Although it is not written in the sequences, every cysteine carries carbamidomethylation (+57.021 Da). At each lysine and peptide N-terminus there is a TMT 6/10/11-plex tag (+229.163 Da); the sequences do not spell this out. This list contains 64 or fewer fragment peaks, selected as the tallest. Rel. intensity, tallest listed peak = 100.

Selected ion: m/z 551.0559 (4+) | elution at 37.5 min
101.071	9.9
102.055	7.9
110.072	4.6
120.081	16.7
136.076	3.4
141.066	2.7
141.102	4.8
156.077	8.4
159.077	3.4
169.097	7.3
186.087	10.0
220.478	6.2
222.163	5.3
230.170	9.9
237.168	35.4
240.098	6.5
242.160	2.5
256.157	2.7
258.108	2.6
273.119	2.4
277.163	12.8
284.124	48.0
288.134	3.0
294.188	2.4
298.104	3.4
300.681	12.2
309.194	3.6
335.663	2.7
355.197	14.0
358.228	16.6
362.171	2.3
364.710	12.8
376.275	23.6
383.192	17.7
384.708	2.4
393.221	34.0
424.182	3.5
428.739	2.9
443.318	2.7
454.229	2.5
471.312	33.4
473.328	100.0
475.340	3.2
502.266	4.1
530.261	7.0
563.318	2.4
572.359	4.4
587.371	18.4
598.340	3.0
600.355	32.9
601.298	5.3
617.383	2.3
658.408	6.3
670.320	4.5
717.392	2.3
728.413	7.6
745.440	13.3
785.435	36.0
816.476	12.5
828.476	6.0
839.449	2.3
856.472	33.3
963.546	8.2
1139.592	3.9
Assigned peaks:
m/z 376.275: y1
m/z 473.328: y2
m/z 237.168: y2++
m/z 587.371: y3
m/z 294.188: y3++
m/z 658.408: y4
m/z 745.440: y5
m/z 816.476: y6
m/z 963.546: y7
m/z 358.228: b1
m/z 471.312: b2
m/z 600.355: b3
m/z 728.413: b4
m/z 785.435: b5
m/z 856.472: b6
m/z 1139.592: b9
m/z 364.710: y5-NH3++
m/z 839.449: b6-NH3
m/z 443.318: a2
m/z 572.359: a3
m/z 828.476: a6
m/z 141.066: int AS-H2O
m/z 141.102: int AP-CO
m/z 159.077: int AS
m/z 169.097: int AP
m/z 186.087: int QG
m/z 240.098: int EQ-H2O
m/z 258.108: int EQ
m/z 273.119: int SAN
m/z 284.124: int PAD
m/z 362.171: int DVF
m/z 383.192: int PADV
m/z 530.261: int PADVF
m/z 601.298: int PADVFA
m/z 101.071: immonium Q
m/z 102.055: immonium E
m/z 120.081: immonium F
m/z 230.170: tag ion
Proposed peptide: QIEQGAPADVFASANPK (confidence 0.99)
Modifications: only the fixed ones | Precursor mass error: +2.3 ppm | Backbone bonds with an ion: 14 of 16 | Taxon: Oceanidesulfovibrio marinus | Measured neutral mass: 2200.194 Da | Order not shown by the fragments: P7-D9

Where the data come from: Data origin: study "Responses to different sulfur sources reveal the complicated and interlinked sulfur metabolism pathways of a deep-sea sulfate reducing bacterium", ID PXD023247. The sample was taken from Oceanidesulfovibrio marinus. Sample conditions: run type: fraction series; strain: CS1; material: cells. Enzyme used for proteolysis: trypsin. Instrument: Q Exactive Plus, HCD.